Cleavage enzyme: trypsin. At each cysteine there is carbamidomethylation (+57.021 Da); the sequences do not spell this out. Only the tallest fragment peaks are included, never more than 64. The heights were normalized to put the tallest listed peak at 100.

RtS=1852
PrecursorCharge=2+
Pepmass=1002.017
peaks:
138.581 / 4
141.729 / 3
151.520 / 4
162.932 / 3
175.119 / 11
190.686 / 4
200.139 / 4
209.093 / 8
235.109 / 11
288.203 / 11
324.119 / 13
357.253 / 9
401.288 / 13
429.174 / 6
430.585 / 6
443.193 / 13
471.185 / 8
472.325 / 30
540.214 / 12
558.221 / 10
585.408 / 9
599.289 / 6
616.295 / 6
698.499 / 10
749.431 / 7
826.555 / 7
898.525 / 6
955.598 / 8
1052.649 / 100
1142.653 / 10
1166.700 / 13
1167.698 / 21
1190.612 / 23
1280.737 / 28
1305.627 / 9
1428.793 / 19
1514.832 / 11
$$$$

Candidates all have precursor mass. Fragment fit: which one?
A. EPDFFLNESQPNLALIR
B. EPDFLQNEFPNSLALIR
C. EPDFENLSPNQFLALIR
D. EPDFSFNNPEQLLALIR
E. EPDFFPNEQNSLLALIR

The answer is D. In terms of matched b and y ions, the counts are 6 for A, 6 for B, 6 for C, 12 for D and 7 for E.

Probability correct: 0.99
Marked peaks:
175.119 → y1
209.093 → b2-H2O
235.109 → internal FS
288.203 → y2
324.119 → b3-H2O
401.288 → y3
471.185 → b4-H2O
472.325 → y4
558.221 → b5-H2O
585.408 → y5
698.499 → y6
826.555 → y7
955.598 → y8
1052.649 → y9
1166.700 → y10
1280.737 → y11
1514.832 → y13